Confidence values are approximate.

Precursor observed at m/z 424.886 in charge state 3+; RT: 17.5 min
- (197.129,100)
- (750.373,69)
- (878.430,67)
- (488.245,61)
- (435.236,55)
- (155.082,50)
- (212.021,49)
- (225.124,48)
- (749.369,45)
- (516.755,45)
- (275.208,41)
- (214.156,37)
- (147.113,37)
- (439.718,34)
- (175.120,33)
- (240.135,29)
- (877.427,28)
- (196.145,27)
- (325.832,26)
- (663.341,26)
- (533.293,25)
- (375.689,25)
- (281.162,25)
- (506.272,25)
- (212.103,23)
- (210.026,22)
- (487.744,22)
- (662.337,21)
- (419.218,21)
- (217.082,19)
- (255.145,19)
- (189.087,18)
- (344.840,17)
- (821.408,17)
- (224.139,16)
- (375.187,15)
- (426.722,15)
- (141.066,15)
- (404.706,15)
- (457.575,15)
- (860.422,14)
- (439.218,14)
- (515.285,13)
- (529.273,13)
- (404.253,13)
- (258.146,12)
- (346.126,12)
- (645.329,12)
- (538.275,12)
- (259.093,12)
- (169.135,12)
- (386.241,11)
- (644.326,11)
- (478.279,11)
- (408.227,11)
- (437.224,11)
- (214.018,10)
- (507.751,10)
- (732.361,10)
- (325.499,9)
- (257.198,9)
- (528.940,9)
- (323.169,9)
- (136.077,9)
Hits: {"QLGPGASEEEKK": 0.99}
Modifications: none | Elemental formula: C53H89N15O21 | Calculated mass: 1271.6357 Da | Intensity explained: 36% | Bonds covered: 8 of 11 | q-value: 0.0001 | Order taken from the database: Q1-G3, G5-A6
Fragment annotation: 147.113 -> y1, 275.208 -> y2, 404.253 -> y3, 533.293 -> y4, 662.337 -> y5, 749.369 -> y6, 375.187 -> y6 2+, 877.427 -> y8, 439.218 -> y8 2+, 487.744 -> y9 2+, 325.499 -> y9 3+, 257.198 -> y2-H2O, 386.241 -> y3-H2O, 515.285 -> y4-H2O, 258.146 -> y4-H2O 2+, 644.326 -> y5-H2O, 224.139 -> b2-H2O, 225.124 -> b2-NH3, 281.162 -> b3-H2O, 435.236 -> b5-H2O, 506.272 -> b6-H2O, 214.156 -> a2, 212.103 -> int(GPG), 346.126 -> int(SEE)

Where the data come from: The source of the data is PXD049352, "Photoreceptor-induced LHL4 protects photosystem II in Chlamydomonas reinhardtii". Sample: Chlamydomonas reinhardtii. Digestion of the proteins employed trypsin. Tandem mass spectra were obtained on Orbitrap Exploris 480.